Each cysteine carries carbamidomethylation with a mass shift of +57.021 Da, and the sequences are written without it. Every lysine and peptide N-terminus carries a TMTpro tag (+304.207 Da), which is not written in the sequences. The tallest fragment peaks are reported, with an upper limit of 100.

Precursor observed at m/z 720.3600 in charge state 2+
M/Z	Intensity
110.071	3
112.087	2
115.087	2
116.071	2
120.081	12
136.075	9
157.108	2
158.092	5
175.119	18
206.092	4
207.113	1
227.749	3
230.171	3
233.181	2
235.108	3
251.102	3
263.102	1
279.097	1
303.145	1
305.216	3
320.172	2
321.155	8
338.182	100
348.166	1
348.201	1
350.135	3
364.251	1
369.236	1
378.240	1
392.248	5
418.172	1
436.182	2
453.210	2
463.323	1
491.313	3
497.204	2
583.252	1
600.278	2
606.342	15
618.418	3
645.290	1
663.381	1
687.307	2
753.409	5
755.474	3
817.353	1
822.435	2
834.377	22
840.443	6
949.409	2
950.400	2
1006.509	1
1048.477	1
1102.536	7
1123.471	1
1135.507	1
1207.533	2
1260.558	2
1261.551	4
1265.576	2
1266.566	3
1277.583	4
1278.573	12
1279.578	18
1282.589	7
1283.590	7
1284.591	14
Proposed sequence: SVDFSFDYR
Match probability: 99%
Molecular formula: C60[13C]7H95N13[15N]2O20
Theoretical neutral mass: 1438.7053 Da
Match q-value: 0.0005
Source protein: Protein disulfide-isomerase A4 (PDIA4, P13667)
Location: 420-428
Protein's organism: Homo sapiens
Residues the ladder does not order: none
Interpreted peaks: 175.119 y_1, 338.182 y_2, 453.210 y_3, 600.278 y_4, 687.307 y_5, 834.377 y_6, 949.409 y_7, 1048.477 y_8, 392.248 b_1, 491.313 b_2, 606.342 b_3, 753.409 b_4, 840.443 b_5, 1102.536 b_7, 157.108 y_1-18, 158.092 y_1-17, 320.172 y_2-18, 321.155 y_2-17, 436.182 y_3-17, 583.252 y_4-17, 817.353 y_6-17, 822.435 b_5-18, 364.251 a_1, 463.323 a_2, 207.113 int. FS-28, 235.108 int. FS, 251.102 int. DY-28, 263.102 int. DF, 279.097 int. DY, 350.135 int. DFS, 497.204 int. DFSF, 112.087 imm(R-17), 120.081 imm(F), 136.075 imm(Y), 305.216 tag ion

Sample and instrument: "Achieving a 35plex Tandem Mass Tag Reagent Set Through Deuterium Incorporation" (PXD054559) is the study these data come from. Derived from Homo sapiens. Conditions of this sample: material: cells. For digestion, trypsin was used. Precursor fragmentation: HCD.